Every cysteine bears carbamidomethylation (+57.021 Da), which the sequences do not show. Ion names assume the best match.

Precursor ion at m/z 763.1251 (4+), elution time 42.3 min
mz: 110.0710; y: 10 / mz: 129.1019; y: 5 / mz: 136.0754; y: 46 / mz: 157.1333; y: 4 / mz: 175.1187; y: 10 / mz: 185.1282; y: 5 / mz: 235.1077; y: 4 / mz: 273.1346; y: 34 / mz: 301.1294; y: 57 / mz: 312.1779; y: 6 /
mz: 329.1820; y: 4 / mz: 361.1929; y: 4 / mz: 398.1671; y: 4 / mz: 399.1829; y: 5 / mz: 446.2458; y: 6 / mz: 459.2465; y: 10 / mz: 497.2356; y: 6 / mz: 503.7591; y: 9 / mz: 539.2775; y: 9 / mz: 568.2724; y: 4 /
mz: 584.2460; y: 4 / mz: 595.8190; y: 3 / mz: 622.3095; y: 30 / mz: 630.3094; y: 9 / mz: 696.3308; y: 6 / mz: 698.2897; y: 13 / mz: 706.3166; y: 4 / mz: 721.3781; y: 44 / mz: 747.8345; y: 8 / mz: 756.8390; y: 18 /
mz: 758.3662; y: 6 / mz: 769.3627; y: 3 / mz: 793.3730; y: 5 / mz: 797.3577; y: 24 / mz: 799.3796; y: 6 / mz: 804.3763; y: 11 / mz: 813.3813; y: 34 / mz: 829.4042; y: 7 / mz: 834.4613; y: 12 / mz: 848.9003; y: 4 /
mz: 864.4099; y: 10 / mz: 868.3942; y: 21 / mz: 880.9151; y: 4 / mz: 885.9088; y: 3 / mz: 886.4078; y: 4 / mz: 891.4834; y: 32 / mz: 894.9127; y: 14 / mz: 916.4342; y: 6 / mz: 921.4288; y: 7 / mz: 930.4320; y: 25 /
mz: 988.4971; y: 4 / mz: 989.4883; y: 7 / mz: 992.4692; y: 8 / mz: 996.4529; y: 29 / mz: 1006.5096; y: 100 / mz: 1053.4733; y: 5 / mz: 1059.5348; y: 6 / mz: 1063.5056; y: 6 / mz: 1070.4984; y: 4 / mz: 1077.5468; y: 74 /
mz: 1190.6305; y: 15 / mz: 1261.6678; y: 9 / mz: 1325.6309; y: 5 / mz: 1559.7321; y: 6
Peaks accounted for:
175.1187 → y1
312.1779 → y2
459.2465 → y3
622.3095 → y4
721.3781 → y5
361.1929 → y5 2+
834.4613 → y6
891.4834 → y7
446.2458 → y7 2+
1006.5096 → y8
503.7591 → y8 2+
1077.5468 → y9
539.2775 → y9 2+
1190.6305 → y10
595.8190 → y10 2+
1261.6678 → y11
301.1294 → b2
584.2460 → b5
698.2897 → b6
797.3577 → b7
399.1829 → b7 2+
868.3942 → b8
996.4529 → b9
1053.4733 → b10
706.3166 → b13 2+
756.8390 → b14 2+
813.3813 → b15 2+
894.9127 → b16 2+
930.4320 → b17 2+
989.4883 → y8-NH3
747.8345 → b14-H2O 2+
804.3763 → b15-H2O 2+
885.9088 → b16-H2O 2+
886.4078 → b16-NH3 2+
921.4288 → b17-H2O 2+
273.1346 → a2
769.3627 → a7
157.1333 → internal-AL-CO
185.1282 → internal-AL
235.1077 → internal-YA
398.1671 → internal-PGEN
497.2356 → internal-PGENV
568.2724 → internal-PGENVA
110.0710 → imm(H)
136.0754 → imm(Y)
Candidates, best first:
- HYPGENVAQGKDDTLYALAN(deam)GIVYFHR | secure
Mods: deamidation on N20
Formula: C138H201N37O42
Theoretical neutral mass: 3048.4730 Da
Error: -0.6 ppm
Intensity explained: 88%
Cleavages seen: 21 of 26
Neutral mass: 3048.471 Da
Residues the ladder does not order: H1-Y2, P3-E5, K11-D13

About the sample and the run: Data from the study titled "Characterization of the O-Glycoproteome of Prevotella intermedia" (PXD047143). Organism of origin: Prevotella intermedia ATCC 25611 = DSM 20706. Experimental condition: strain: ATCC 25611. The proteins underwent trypsin digestion. Mass spectrometer used: Orbitrap Fusion Lumos.